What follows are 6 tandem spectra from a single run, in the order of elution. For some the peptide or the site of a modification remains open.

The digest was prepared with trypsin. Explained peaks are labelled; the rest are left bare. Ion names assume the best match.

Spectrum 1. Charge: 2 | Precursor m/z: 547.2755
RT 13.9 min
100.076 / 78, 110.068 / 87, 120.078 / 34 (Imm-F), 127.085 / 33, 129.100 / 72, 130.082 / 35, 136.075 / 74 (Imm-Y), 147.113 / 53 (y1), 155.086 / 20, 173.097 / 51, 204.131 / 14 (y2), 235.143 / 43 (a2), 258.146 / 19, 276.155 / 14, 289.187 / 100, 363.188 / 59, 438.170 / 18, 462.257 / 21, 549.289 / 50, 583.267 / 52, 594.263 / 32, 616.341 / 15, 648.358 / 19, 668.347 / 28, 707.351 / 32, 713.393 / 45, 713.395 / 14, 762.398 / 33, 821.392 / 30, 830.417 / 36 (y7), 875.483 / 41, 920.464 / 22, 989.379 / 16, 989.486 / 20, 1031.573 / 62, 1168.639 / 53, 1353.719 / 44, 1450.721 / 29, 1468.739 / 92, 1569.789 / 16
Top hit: YVNDFLHGK with an M+1 precursor (45%)

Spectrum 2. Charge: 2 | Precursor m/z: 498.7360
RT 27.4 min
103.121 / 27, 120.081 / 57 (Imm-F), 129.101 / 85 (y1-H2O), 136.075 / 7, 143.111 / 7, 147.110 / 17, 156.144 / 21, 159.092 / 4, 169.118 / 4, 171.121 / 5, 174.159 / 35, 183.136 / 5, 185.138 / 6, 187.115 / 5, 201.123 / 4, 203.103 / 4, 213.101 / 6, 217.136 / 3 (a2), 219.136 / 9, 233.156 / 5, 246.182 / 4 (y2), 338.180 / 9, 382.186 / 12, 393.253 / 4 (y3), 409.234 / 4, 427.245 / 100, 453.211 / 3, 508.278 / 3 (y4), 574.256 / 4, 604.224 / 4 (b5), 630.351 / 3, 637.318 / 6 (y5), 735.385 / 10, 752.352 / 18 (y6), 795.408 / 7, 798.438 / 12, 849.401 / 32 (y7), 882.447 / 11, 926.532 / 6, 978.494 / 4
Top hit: FPDEN[Deamidated]FVK (99%)
Precursor error: -2.6 ppm

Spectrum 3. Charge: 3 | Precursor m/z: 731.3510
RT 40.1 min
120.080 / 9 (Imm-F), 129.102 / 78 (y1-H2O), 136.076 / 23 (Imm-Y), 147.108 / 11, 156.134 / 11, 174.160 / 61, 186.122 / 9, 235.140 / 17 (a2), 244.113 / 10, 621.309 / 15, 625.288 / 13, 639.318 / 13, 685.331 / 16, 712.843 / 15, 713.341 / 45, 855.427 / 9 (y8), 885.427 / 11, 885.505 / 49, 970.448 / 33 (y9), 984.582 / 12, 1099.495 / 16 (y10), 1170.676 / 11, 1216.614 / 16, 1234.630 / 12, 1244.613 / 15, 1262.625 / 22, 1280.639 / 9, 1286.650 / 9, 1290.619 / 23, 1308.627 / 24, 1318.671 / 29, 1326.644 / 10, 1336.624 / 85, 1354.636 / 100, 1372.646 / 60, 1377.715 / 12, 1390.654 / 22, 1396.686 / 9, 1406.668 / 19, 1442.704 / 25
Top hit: VYDASSLLNEEN[Deamidated]GNTTFSTK with an M+1 precursor (60%)

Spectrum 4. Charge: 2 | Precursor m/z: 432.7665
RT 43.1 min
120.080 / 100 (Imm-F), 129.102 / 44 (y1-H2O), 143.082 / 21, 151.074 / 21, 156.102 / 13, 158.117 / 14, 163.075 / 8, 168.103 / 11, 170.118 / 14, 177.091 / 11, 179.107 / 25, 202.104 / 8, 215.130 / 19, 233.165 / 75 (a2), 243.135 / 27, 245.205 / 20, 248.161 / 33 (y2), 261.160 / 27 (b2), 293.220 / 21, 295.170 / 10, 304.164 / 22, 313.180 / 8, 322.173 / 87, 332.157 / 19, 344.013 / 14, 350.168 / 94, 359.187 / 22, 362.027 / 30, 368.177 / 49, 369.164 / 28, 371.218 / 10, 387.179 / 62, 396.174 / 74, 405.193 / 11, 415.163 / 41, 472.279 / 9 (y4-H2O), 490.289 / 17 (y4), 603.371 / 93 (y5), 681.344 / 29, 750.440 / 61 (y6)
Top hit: LFLELTK with an M+1 precursor (95%)

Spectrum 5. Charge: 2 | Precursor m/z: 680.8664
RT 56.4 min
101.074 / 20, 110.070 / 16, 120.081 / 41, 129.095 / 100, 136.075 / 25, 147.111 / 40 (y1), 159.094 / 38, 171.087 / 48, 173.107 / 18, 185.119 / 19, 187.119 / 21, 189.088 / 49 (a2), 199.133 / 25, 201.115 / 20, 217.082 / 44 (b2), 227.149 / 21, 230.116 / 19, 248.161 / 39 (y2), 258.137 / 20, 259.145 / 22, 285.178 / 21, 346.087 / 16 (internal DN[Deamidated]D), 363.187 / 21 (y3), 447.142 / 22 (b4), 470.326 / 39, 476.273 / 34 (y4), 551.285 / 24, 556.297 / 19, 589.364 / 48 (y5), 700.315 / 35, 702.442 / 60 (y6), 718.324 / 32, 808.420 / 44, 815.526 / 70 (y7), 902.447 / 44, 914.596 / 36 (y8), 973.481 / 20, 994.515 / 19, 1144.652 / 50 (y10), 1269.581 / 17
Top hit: TDN[Deamidated]DVLIILDTK (98%)
Precursor error: +3.6 ppm

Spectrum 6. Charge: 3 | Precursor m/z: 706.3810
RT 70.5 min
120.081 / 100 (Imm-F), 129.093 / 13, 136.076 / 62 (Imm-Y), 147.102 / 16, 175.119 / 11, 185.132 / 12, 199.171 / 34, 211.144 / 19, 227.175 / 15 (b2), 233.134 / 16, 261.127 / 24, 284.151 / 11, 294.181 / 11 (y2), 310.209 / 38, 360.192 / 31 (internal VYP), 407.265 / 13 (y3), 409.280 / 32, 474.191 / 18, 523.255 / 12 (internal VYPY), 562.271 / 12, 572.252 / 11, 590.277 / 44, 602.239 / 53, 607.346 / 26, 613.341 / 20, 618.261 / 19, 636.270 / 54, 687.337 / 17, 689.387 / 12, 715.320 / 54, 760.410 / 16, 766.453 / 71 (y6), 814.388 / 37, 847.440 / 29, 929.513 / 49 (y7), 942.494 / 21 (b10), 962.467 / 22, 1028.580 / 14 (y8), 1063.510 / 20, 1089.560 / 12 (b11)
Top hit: LIVGSQESGAFVYPYVIFK (90%)
Precursor error: -1.6 ppm